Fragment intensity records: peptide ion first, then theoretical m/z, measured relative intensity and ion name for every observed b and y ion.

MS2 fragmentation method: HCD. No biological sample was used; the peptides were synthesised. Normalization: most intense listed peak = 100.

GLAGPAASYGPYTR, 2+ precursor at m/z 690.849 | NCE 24
171.1128/20 <b2+>
175.1190/3 <y1+>
242.1499/12 <b3+>
276.1666/3 <y2+>
299.1714/20 <b4+>
396.2242/3 <b5+>
467.2613/13 <b6+>
536.2827/16 <y4+>
538.2984/22 <b7+>
541.7669/100 <y10++>
570.2776/71 <y11++>
593.3042/41 <y5+>
605.7962/41 <y12++>
625.3304/6 <b8+>
662.3383/2 <y13++>
756.3675/27 <y6+>
788.3937/4 <b9+>
843.3995/65 <y7+>
845.4152/2 <b10+>
914.4366/31 <y8+>
985.4738/8 <y9+>
1082.5265/34 <y10+>
1139.5480/16 <y11+>
1210.5851/8 <y12+>

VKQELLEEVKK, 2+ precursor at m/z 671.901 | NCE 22
147.1128/27 <y1+>
228.1707/73 <b2+>
275.2078/18 <y2+>
356.2292/18 <b3+>
374.2762/18 <y3+>
503.3188/18 <y4+>
558.3190/36 <y9++>
622.3665/45 <y10++>
711.4399/18 <b6+>
745.4454/18 <y6+>
858.5295/18 <y7+>
969.5251/9 <b8+>
987.5721/36 <y8+>
1068.5935/27 <b9+>
1115.6306/100 <y9+>
1196.6885/18 <b10+>

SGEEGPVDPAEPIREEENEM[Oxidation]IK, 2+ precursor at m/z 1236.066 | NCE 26
650.3178/4 <y5+>
656.2886/5 <b7+>
771.3156/93 <b8+>
850.9116/95 <y14++>
939.4054/6 <b10+>
1006.4857/11 <y17++>
1032.9532/6 <b19++>
1034.9965/33 <y18++>
1068.4480/11 <b11+>
1099.5177/15 <y19++>
1106.4709/12 <b20++>
1163.0129/15 <b21++>
1164.0391/6 <y20++>
1403.6835/9 <y11+>
1532.7261/4 <y12+>
1700.8159/100 <y14+>
1815.8429/5 <y15+>
1821.8137/6 <b17+>

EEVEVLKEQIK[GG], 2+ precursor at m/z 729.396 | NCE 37
259.0925/100 <b2+>
261.1557/97 <y1+>
358.1609/28 <b3+>
374.2398/38 <y2+>
487.2035/21 <b4+>
502.2984/7 <y3+>
586.2719/10 <b5+>
631.3409/8 <y4+>
699.3560/2 <b6+>
759.4359/39 <y5+>
827.4509/2 <b7+>
872.5200/35 <y6+>
956.4935/7 <b8+>
971.5884/19 <y7+>
1084.5521/6 <b9+>
1100.6310/14 <y8+>
1199.6995/3 <y9+>

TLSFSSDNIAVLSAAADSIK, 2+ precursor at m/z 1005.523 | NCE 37
147.1128/34 <y1+>
215.1390/100 <b2+>
260.1969/17 <y2+>
302.1711/40 <b3+>
347.2289/64 <y3+>
462.2558/51 <y4+>
533.2930/55 <y5+>
604.3301/61 <y6+>
675.3672/41 <y7+>
762.3992/94 <y8+>
852.3734/5 <b8+>
875.4833/95 <y9+>
965.4575/5 <b9+>
974.5517/52 <y10+>
1045.5887/96 <y11+>
1158.6729/15 <y12+>
1272.7158/13 <y13+>
1474.7748/9 <y15+>
1561.8068/12 <y16+>

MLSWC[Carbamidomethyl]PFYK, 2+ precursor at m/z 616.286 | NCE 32
147.1128/11 <y1+>
245.1318/41 <b2+>
310.1761/15 <y2+>
332.1638/11 <b3+>
450.7073/3 <y6++>
457.2445/5 <y3+>
554.2973/82 <y4+>
678.2738/3 <b5+>
714.3279/40 <y5+>
900.4073/23 <y6+>
987.4393/100 <y7+>
1100.5233/17 <y8+>

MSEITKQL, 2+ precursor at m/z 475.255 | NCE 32
132.1019/27 <y1+>
219.0798/67 <b2+>
260.1605/54 <y2+>
301.6972/3 <y5++>
348.1224/47 <b3+>
388.2554/72 <y3+>
461.2065/11 <b4+>
489.3031/100 <y4+>
562.2542/9 <b5+>
602.3872/57 <y5+>
690.3491/3 <b6+>
731.4298/42 <y6+>
818.4618/83 <y7+>

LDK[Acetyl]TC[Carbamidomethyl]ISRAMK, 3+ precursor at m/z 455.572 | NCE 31
147.1128/40 <y1+>
229.1183/20 <b2+>
278.1533/8 <y2+>
296.6654/2 <y5++>
349.1904/6 <y3+>
399.2238/12 <b3+>
433.2228/14 <y7++>
483.7466/35 <y8++>
500.2715/2 <b4+>
505.2915/7 <y4+>
508.7633/2 <b8++>
544.2819/2 <b9++>
568.7994/55 <y9++>
592.3235/47 <y5+>
626.3129/100 <y10++>
705.4076/31 <y6+>
865.4382/52 <y7+>
966.4860/65 <y8+>

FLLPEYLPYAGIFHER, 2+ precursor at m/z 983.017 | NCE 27
175.1190/2 <y1+>
261.1598/40 <b2+>
304.1616/2 <y2+>
374.2438/6 <b3+>
441.2205/3 <y3+>
545.2775/5 <y9++>
588.2889/5 <y4+>
600.3392/2 <b5+>
601.8195/2 <y10++>
683.3511/3 <y11++>
758.3944/8 <y6+>
763.4025/14 <b6+>
796.3988/67 <y13++>
829.4315/4 <y7+>
852.9409/17 <y14++>
876.4866/8 <b7+>
992.4948/4 <y8+>
1089.5476/100 <y9+>
1202.6317/17 <y10+>
1365.6949/8 <y11+>
1494.7375/3 <y12+>
1591.7904/28 <y13+>
1704.8744/1 <y14+>

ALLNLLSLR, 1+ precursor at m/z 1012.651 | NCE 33
175.1190/100 <y1+>
185.1284/20 <b2+>
288.2030/15 <y2+>
298.2125/25 <b3+>
412.2554/96 <b4+>
488.3191/12 <y4+>
525.3395/92 <b5+>
601.4032/18 <y5+>
638.4236/27 <b6+>
715.4461/10 <y6+>
725.4556/13 <b7+>